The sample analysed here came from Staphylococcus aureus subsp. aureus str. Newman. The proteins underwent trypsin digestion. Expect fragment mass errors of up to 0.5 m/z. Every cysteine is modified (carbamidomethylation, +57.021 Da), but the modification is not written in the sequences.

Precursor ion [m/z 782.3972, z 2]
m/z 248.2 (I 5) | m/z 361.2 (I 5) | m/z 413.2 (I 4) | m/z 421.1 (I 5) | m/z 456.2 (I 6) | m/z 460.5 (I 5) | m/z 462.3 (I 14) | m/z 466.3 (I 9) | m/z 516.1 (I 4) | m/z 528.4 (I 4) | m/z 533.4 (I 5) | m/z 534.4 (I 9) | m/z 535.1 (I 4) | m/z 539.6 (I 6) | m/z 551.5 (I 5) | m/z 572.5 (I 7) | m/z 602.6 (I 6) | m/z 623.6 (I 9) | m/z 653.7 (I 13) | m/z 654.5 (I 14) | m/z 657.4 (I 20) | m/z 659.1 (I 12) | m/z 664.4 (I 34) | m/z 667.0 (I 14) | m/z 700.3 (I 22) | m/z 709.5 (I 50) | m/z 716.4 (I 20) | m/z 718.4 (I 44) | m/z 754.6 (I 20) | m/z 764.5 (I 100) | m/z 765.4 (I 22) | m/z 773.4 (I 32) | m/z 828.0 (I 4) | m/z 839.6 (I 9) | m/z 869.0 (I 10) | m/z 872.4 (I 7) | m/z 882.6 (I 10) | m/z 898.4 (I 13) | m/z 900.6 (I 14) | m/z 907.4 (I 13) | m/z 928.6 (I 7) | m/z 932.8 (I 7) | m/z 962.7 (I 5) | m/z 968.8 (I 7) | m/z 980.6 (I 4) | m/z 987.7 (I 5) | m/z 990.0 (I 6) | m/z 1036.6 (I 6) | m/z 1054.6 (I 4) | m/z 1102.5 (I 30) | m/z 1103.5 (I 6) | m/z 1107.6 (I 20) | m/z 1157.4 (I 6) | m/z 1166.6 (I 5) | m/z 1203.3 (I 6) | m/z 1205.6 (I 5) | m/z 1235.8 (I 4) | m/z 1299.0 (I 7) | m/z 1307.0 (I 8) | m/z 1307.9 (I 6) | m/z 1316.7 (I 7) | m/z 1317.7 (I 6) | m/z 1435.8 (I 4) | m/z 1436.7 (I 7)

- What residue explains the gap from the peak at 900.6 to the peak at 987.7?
  The gap equals 87.1 and corresponds to serine (S), which has a residue mass of 87.0.

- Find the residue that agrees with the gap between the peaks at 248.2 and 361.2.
  The residue matching the gap of 113.0 is leucine or isoleucine (L/I), residue mass 113.1.

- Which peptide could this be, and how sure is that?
  KEAQAEKDSDTLTK
Reliability: near certain

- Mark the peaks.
    248.2 y2
  361.2 y3
  462.3 y4
  664.4 y6
  907.4 y8
  1036.6 y9
  1107.6 y10
  1235.8 y11
  1435.8 y13
  718.4 y13^2+
  528.4 b5
  657.4 b6
  900.6 b8
  987.7 b9
  1102.5 b10
  1316.7 b12
  659.1 b12^2+
  882.6 b8-H2O
  709.5 b13^2+ or y13-H2O^2+
  773.4 p-H2O^2+
  1103.5 b10 isotope
  1317.7 b12 isotope

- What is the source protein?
  Uncharacterized protein (NWMN_1631, A0A0H3KH29), residues 290 to 303.

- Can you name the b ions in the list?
  b5, b6, b8, b9, b10 and b12.

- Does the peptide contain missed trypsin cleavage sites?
  The chain stayed uncut after K1 and K7, which makes 2.

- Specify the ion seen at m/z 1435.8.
  Ion y13 is the peak at m/z 1435.8: the last 13 residues (EAQAEKDSDTLTK), charge 1+.